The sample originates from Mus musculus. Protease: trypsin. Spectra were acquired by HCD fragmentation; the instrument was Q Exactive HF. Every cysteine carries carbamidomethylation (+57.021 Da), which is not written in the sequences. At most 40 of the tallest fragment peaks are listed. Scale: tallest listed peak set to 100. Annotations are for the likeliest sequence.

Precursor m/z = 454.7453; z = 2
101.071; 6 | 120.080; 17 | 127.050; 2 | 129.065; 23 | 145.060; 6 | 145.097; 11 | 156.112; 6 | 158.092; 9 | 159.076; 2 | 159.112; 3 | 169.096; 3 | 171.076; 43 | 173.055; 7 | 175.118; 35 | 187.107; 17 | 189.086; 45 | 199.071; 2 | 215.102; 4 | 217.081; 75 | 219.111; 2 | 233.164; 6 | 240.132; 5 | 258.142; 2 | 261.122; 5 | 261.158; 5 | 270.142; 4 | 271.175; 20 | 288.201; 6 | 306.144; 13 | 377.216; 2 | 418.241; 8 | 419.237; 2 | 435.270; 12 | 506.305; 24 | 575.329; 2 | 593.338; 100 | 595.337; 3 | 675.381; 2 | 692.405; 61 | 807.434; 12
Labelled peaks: 593.338: y5 | 217.081: b2 | 692.405: y6 | 189.086: a2 | 175.118: y1 | 506.305: y4 | 271.175: y2-NH3 | 187.107: int VS | 120.080: immonium F | 306.144: int SAF | 435.270: y3 | 807.434: y7 | 158.092: y1-NH3 | 418.241: y3-NH3 | 233.164: int FL-CO | 288.201: y2 | 240.132: int VSA-H2O | 261.158: int FL | 215.102: int DV | 159.112: int VS-CO | 169.096: int VS-H2O | 675.381: y6-NH3 | 199.071: b2-H2O | 159.076: int SA | 258.142: int VSA | 575.329: y5-H2O | 219.111: int AF
Peptide call: TDVSAFLR
Probability correct: 0.99
PTMs: none | Calculated mass: 907.4763 Da | Precursor mass error: -0.3 ppm | Matched intensity: 81% | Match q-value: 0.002 | From protein: NACHT, LRR and PYD domains-containing protein 3 (Nlrp3, Q8R4B8) | Residues: 493-500 | Protein's organism: Mus musculus | Neutral mass: 907.476 Da | Stretches of unproven order: none